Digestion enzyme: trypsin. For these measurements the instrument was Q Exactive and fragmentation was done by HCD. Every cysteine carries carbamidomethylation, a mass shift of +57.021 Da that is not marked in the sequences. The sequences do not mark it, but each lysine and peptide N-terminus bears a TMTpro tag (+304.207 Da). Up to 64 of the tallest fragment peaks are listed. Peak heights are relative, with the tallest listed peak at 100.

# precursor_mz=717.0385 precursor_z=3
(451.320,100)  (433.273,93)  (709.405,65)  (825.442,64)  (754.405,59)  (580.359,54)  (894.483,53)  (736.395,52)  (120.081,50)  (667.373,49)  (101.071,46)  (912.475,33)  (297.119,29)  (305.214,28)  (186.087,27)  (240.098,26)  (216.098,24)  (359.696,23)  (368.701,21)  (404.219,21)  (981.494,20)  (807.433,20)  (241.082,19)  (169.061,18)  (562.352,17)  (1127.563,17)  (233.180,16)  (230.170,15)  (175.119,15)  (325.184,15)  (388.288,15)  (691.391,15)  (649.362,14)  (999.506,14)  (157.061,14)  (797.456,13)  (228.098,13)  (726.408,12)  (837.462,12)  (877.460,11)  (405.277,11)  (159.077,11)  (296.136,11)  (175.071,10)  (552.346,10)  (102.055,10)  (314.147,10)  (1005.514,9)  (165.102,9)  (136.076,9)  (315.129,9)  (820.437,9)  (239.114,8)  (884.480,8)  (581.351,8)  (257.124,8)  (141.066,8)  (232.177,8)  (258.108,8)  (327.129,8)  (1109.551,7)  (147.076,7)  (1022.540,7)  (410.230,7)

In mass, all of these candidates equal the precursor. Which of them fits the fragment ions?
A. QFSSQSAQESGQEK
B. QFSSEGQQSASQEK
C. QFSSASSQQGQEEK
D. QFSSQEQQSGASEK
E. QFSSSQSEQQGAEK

C
Ion types: b and y; matched: 5 for A, 5 for B, 13 for C, 5 for D and 5 for E.

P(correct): 99%
Ion assignments:
m/z 101.07: Q immonium
m/z 102.06: E immonium
m/z 120.08: F immonium
m/z 141.07: int SA-18
m/z 147.08: int SS-28
m/z 157.06: int SS-18
m/z 159.08: int SA
m/z 175.07: int SS
m/z 186.09: int QG
m/z 216.10: int SQ
m/z 240.10: int QE-18
m/z 257.12: int QQ
m/z 258.11: int QE
m/z 297.12: int GQE-18
m/z 305.21: cleaved tag
m/z 314.15: int QQG
m/z 315.13: int GQE
m/z 405.28: a1
m/z 410.23: y4-18^2
m/z 433.27: b1
m/z 451.32: y1
m/z 552.35: a2
m/z 562.35: y2-18
m/z 580.36: y2
m/z 649.36: b3-18
m/z 667.37: b3
m/z 691.39: y3-18
m/z 709.41: y3
m/z 726.41: a4
m/z 736.40: b4-18
m/z 754.41: b4
m/z 807.43: b5-18
m/z 820.44: y4-17
m/z 825.44: b5
m/z 837.46: y4
m/z 877.46: y5-17
m/z 884.48: a6
m/z 894.48: y5
m/z 912.48: b6
m/z 981.49: b7-18
m/z 999.51: b7
m/z 1005.51: y6-17
m/z 1022.54: y6
m/z 1109.55: b8-18
m/z 1127.56: b8